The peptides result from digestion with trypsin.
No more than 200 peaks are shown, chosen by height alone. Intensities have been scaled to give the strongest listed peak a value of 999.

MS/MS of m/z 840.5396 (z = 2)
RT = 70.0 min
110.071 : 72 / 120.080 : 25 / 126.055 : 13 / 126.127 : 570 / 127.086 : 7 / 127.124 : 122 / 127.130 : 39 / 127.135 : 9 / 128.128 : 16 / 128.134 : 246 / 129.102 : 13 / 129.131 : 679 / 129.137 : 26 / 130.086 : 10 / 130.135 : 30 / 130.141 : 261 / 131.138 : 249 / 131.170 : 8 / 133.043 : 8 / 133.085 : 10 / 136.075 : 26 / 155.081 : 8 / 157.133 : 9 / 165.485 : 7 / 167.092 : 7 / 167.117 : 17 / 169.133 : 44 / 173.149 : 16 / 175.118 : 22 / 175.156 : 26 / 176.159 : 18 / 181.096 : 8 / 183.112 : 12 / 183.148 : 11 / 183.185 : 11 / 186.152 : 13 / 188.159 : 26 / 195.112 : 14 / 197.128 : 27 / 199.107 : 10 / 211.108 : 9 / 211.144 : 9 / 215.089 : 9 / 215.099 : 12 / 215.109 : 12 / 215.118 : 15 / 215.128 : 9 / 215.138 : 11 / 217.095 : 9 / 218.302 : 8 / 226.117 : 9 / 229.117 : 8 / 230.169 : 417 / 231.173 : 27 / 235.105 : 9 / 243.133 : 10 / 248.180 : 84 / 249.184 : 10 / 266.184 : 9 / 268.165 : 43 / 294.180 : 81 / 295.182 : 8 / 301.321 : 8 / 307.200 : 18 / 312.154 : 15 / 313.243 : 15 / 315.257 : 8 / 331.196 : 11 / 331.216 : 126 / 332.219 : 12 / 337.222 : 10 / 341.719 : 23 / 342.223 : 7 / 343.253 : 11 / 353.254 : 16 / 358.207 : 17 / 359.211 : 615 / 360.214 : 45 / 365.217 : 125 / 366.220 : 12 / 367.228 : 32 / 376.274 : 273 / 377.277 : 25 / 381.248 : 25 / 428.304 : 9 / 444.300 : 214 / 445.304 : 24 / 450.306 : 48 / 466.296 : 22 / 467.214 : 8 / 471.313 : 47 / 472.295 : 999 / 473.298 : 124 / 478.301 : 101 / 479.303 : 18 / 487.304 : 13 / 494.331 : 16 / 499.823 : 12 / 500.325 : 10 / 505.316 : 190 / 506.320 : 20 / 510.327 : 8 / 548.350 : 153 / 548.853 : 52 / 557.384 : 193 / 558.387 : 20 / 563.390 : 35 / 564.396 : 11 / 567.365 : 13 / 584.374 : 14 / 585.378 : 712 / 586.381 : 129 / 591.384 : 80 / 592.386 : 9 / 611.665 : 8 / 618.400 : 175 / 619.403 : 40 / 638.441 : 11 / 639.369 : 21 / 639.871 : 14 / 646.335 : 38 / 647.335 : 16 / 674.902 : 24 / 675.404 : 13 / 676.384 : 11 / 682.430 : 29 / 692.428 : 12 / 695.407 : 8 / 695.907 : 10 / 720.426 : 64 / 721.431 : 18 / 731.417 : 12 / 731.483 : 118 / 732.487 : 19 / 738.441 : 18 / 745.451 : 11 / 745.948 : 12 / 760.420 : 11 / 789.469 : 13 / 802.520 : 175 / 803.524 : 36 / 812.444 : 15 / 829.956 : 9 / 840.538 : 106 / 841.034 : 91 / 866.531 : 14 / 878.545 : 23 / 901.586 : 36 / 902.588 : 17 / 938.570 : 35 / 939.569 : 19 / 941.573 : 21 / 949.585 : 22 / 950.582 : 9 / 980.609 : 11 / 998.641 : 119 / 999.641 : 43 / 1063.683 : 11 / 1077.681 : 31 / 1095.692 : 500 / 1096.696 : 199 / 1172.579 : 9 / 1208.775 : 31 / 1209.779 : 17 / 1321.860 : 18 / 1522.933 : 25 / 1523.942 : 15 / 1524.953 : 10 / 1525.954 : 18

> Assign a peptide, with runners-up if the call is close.
1) [+229.1629]-ELLPPVALLEK[+229.1629] - 99%

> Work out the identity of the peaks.
reporter 126.127, reporter 127.124, reporter 127.130, reporter 127.135, reporter 128.128, reporter 128.134, reporter 129.131, reporter 129.137, reporter 130.135, reporter 130.141, reporter 131.138, internal-PP-CO 167.117, internal-PV-CO 169.133, internal-LP-CO 183.148, internal-PP 195.112, internal-PV 197.128, internal-LP 211.144, internal-LE-CO 215.138, tag ion 230.169, tag ion iso1 231.173, internal-LE 243.133, internal-PVA 268.165, internal-PPV 294.180, internal-PPV iso1 295.182, a1 331.216, a1 iso1 332.219, b1 359.211, b1 iso1 360.214, internal-PPVA 365.217, internal-PPVA iso1 366.220, y1 376.274, y1 iso1 377.277, internal-PVAL 381.248, a2 444.300, a2 iso1 445.304, b2 472.295, b2 iso1 473.298, internal-PPVAL 478.301, internal-PPVAL iso1 479.303, y2-H2O 487.304, internal-PVALL 494.331, y7++ 499.823, y7++ iso1 500.325, y2 505.316, y2 iso1 506.320, y8++ 548.350, y8++ iso1 548.853, a3 557.384, a3 iso1 558.387, b3-H2O 567.365, b3 585.378, b3 iso1 586.381, internal-PPVALL 591.384, internal-PPVALL iso1 592.386, y3 618.400, y3 iso1 619.403, b4 682.430, y4 731.483, y4 iso1 732.487, y5 802.520, y5 iso1 803.524, precursor++ 840.538, precursor++ iso1 841.034, b6 878.545, y6 901.586, y6 iso1 902.588, b7 949.585, b7 iso1 950.582, y7 998.641, y7 iso1 999.641, y8-H2O 1077.681, y8 1095.692, y8 iso1 1096.696, y9 1208.775, y9 iso1 1209.779, y10 1321.860

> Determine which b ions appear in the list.
b1, b2, b3, b4, b6 and b7.

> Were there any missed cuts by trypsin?
No missed cleavages.

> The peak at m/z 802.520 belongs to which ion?
Ion: y5. m/z: 802.520. Corresponds to the last 5 residues (ALLEK), charge 1+.